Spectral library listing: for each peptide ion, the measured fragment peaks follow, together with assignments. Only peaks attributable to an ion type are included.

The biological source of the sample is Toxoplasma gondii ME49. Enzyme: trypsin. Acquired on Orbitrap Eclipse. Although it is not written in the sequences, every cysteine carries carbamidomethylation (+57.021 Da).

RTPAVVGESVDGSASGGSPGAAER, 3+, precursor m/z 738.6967
{175.119, 119} y1
{258.154, 63} b2
{300.659, 156} y6 2+
{302.135, 96} int(SVD)
{375.201, 71} y3
{426.246, 62} b4
{440.239, 87} b9-H2O 2+
{449.245, 66} b9 2+
{489.776, 118} b10-H2O 2+
{503.261, 100} y5
{525.317, 359} b5
{600.312, 576} y6
{624.385, 433} b6
{681.410, 118} b7
{687.342, 137} y7
{744.366, 308} y8
{801.387, 782} y9
{810.449, 272} b8
{879.474, 271} b9-H2O
{880.466, 131} b9-NH3
{888.421, 999} y10
{897.485, 205} b9
{941.441, 65} y11-H2O
{959.458, 382} y11
{996.549, 235} b10
{1103.509, 144} y13
{1111.575, 225} b11
{1168.603, 88} b12
{1200.527, 78} y14-H2O
{1218.540, 238} y14
{1326.665, 116} b14
Probability correct: 99%

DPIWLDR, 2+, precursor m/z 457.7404
{86.096, 904} imm(L/I)
{159.092, 111} imm(W)
{175.119, 278} y1
{183.150, 179} int(PI-CO)
{185.092, 252} a2
{211.145, 137} int(PI)
{213.087, 245} b2
{272.176, 67} int(IW-CO)
{273.120, 37} y2-NH3
{290.146, 71} y2
{300.171, 50} int(IW)
{326.172, 67} b3
{386.205, 37} y3-NH3
{403.231, 235} y3
{512.250, 41} b4
{572.284, 49} y4-NH3
{589.310, 999} y4
{702.394, 385} y5
Probability correct: 99%

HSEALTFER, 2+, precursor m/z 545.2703
{86.096, 40} imm(L/I)
{110.071, 999} imm(H)
{120.081, 34} imm(F)
{158.092, 25} y1-NH3
{175.119, 134} y1
{197.103, 58} a2
{201.087, 21} int(EA)
{207.088, 19} b2-H2O
{225.098, 242} b2
{287.136, 21} y2-NH3
{288.119, 30} int(SEA)
{354.142, 27} b3
{425.179, 32} b4
{434.204, 30} y3-NH3
{451.231, 29} y3
{536.265, 379} precursor-H2O 2+
{538.263, 20} b5
{552.278, 72} y4
{621.301, 20} b6-H2O
{665.363, 88} y5
{736.400, 236} y6
{847.433, 34} y7-H2O
{865.441, 395} y7
{934.463, 52} y8-H2O
{952.473, 885} y8
Probability correct: 99%

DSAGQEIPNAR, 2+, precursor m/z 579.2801
{86.096, 128} imm(L/I)
{175.119, 285} y1
{185.055, 216} b2-H2O
{246.156, 219} y2
{256.094, 231} b3-H2O
{405.221, 117} y7-H2O 2+
{440.226, 131} y4-NH3
{457.253, 999} y4
{570.335, 278} y5
{699.381, 572} y6
{827.439, 230} y7
{867.432, 118} y8-NH3
{884.459, 538} y8
{955.492, 140} y9
Probability correct: 99%

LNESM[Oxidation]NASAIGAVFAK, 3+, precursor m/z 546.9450
{120.081, 145} imm(F)
{129.102, 93} y1-H2O
{147.113, 112} y1
{183.113, 50} y3 2+
{200.139, 60} a2
{218.150, 119} y2
{228.134, 189} b2
{365.219, 247} y3
{375.203, 56} int(GAVF)
{464.288, 103} y4
{535.326, 103} y5
{591.246, 93} b5
{592.347, 999} y6
{688.263, 70} b6-NH3
{705.289, 241} b6
{705.432, 357} y7
{776.469, 250} y8
{845.346, 100} b8-H2O
{863.500, 360} y9
{916.385, 63} b9-H2O
{917.376, 63} b9-NH3
{934.397, 66} b9
Probability correct: 99%